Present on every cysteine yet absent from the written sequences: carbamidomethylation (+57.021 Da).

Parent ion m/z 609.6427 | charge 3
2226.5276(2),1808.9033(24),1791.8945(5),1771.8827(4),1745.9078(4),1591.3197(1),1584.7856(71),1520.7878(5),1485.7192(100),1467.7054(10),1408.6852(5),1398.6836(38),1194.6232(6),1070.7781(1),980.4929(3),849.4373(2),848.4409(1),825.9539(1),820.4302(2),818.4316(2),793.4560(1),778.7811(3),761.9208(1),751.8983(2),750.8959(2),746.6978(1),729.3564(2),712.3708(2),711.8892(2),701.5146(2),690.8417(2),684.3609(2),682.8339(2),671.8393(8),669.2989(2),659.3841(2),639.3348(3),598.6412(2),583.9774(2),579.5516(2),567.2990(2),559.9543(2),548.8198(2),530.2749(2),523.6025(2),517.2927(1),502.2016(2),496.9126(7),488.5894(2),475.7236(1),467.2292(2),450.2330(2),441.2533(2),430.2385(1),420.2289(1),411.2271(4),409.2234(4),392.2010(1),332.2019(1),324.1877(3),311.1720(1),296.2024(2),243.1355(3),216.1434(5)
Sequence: EIVSGM[Oxidation]K[hydroxyisobutyryl]YIQHTYR
How sure: probable, 90%
Other candidates: none close
Modifications: oxidation on M6 and hydroxyisobutyrylation on K7 | Matched intensity: 65% | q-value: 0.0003 | Taxon: Mus musculus
Peak assignments:
m/z 243.1355: b2
m/z 324.1877: b3-H2O
m/z 409.2234: y6^2
m/z 411.2271: b4-H2O
m/z 690.8417: y10-H2O^2
m/z 849.4373: y13^2
m/z 980.4929: y7
m/z 1194.6232: y8
m/z 1398.6836: y10
m/z 1467.7054: y11-H2O
m/z 1485.7192: y11
m/z 1520.7878: y12-CH4SO
m/z 1584.7856: y12

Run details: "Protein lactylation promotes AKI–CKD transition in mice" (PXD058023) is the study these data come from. The sample analysed here came from Mus musculus. Experimental condition: material: kidney. enzyme=trypsin. Mass spectrometer used: timsTOF Pro. Fragment m/z values are singly charged equivalents where a charge could be assigned, and as recorded otherwise.